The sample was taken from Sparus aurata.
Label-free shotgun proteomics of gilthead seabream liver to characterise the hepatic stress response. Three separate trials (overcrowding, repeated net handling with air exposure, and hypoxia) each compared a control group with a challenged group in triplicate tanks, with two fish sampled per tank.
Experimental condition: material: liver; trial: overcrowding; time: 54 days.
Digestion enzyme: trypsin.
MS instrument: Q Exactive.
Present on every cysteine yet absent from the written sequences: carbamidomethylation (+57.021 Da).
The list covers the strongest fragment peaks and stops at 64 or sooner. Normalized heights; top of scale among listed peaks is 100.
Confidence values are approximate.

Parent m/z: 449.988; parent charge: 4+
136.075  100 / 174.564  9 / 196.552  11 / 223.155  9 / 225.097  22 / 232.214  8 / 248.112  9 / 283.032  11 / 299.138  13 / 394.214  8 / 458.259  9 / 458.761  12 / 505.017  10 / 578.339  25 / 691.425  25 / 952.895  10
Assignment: EAYYELISHIFAGRK, 60%; or something unlisted, 40%
Peaks accounted for: 136.075: Y immonium, 225.097: internal SH, 458.259: y8++, 578.339: y5+, 691.425: y6+